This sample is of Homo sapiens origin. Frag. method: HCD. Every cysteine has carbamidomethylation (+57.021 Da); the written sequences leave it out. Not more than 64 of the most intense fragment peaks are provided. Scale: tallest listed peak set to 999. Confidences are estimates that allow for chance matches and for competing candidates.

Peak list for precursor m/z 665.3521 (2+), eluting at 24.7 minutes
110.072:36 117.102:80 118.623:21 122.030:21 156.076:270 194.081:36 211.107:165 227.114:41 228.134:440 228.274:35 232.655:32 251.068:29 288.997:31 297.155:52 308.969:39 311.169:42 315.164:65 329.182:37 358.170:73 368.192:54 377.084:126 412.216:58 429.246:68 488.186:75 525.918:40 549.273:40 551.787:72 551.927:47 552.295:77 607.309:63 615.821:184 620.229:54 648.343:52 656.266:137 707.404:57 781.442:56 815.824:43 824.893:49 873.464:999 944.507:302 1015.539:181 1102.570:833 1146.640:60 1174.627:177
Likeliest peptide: VQSAAPARPGPAAH 99%
Modifications: none
Calculated monoisotopic mass: 1328.6949 Da
Bonds covered: 8 of 13
Protein: Eukaryotic translation initiation factor 4 gamma 1 (EIF4G1, Q04637)
Position in protein: 66-79
Organism: Homo sapiens
Order taken from the database: P6-R8, P9-A12
Peak identities:
mz,ion
156.08,y1
227.11,y2
549.27,y6
873.46,y9
944.51,y10
1015.54,y11
1102.57,y12
551.79,y12 2+
615.82,y13 2+
228.13,b2
315.16,b3
552.30,b12 2+
1174.63,b13
211.11,b2-NH3
297.16,b3-H2O
368.19,b4-H2O
607.31,b7-H2O
1146.64,a13
311.17,int AAPA
358.17,int QSAA
110.07,H immonium